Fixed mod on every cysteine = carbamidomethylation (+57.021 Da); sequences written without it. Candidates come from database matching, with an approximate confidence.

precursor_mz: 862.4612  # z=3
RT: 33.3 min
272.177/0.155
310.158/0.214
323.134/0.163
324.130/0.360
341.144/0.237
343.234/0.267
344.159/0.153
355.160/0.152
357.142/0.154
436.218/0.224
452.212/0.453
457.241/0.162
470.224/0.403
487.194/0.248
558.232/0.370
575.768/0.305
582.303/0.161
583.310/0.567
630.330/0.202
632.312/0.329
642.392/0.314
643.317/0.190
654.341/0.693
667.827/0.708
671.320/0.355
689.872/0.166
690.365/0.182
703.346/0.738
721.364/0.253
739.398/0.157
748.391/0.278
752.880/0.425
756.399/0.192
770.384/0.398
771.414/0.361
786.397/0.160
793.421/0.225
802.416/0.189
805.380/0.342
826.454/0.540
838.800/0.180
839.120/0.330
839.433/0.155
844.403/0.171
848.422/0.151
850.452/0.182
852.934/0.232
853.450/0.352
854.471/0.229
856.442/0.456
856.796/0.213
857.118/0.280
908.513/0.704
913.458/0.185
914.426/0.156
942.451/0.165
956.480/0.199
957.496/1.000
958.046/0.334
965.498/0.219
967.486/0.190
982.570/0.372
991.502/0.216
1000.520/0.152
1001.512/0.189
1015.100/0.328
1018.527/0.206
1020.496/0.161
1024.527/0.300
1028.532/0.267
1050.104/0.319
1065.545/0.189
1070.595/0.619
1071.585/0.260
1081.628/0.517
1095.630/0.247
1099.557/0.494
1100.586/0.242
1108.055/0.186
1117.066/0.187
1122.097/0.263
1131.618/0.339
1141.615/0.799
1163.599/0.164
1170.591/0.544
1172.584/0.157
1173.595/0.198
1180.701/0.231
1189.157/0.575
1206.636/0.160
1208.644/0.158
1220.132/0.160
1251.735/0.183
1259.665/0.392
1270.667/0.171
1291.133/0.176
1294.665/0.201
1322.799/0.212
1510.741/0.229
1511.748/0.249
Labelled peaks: 343.23 = y(3) +PVK; 982.57 = y(9); 1081.63 = y(10) +V; 1180.70 = y(11) +V; 1251.74 = y(12) +A; 1322.80 = y(13) +A; 908.51 = y(17)++; 958.05 = y(18)++ +V; 1050.10 = y(20)++ +AL; 1131.62 = y(21)++ +Y; 1189.16 = y(22)++ +D; 324.13 = b(3) +AHD; 487.19 = b(4) +Y; 558.23 = b(5) +A; 671.32 = b(6) +L; 770.38 = b(7) +V; 575.77 = b(10)++ +HQD; 632.31 = b(11)++ +I; 667.83 = b(12)++ +A; 703.35 = b(13)++ +A; 752.88 = b(14)++ +V; 802.42 = b(15)++ +V; 1122.10 = b(21)++; 1170.59 = b(22)++ +P; 1220.13 = b(23)++ +V; 793.42 = b(15)-H2O++; 643.32 = a(6); 856.80 = prec-NH3+++
Peptide: AHDYALVHQDIAAVVEASRPVPVK
ID confidence: probable, 90%
PTMs: none; Chemical formula: C116H185N33O34; Precursor mass error: -5.6 ppm; Intensity explained: 34%

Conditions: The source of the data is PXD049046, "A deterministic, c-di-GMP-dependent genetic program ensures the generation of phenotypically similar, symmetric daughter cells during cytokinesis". The sample was obtained from Myxococcus xanthus. Sample details: material: cells; treatment: biotin 100 µM and cephalexin 35 µg/ml; time: 4 h; medium: 1% CTT liquid medium; extract: streptavidin enrichment of biotinylated proteins, on-bead tryptic digest. The protease used was trypsin. Instrument = Orbitrap Exploris 480; fragmentation = HCD.